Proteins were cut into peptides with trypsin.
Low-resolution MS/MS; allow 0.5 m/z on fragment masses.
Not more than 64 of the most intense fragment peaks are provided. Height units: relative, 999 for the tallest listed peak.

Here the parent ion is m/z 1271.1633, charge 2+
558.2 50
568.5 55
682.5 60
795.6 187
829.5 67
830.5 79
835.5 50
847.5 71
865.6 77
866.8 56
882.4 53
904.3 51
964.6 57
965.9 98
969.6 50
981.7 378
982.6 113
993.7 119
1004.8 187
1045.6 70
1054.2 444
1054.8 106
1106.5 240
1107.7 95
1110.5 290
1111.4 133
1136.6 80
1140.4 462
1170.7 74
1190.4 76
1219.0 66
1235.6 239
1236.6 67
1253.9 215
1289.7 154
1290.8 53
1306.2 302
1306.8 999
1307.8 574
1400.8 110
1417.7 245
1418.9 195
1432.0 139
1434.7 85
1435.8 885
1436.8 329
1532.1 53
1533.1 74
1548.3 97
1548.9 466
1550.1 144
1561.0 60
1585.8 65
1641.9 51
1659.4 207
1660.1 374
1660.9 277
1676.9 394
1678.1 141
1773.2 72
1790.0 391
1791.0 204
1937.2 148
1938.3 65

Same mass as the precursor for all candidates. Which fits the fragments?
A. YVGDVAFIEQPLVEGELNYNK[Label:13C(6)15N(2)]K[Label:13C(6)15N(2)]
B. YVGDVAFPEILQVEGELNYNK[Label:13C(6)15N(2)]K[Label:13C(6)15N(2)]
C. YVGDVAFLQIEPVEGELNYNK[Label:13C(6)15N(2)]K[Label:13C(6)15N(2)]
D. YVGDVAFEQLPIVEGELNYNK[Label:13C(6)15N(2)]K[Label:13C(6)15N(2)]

C - YVGDVAFLQIEPVEGELNYNK[Label:13C(6)15N(2)]K[Label:13C(6)15N(2)].

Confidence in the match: very strong
Fragment matches: y4 (568.5) | y5 (682.5) | y6 (795.6) | b8-18 (847.5) | b8 (865.6) | y8-17 (964.6) | y8 (981.7) | y8+i (982.6) | b9 (993.7) | y17^2 (1004.8) | y18^2 (1054.2) | b10 (1106.5) | y9 (1110.5) | y9+i (1111.4) | y20^2 (1140.4) | b11 (1235.6) | b11+i (1236.6) | y11-17 (1289.7) | y11-17+i (1290.8) | y11 (1306.8) | y11+i (1307.8) | y12-18 (1417.7) | y12-18+i (1418.9) | b13 (1432.0) | y12 (1435.8) | y12+i (1436.8) | y13-17 (1532.1) | y13 (1548.9) | y13+i (1550.1) | b14 (1561.0) | y14 (1676.9) | y14+i (1678.1) | y15-17 (1773.2) | y15 (1790.0) | y15+i (1791.0) | y16 (1937.2) | y16+i (1938.3)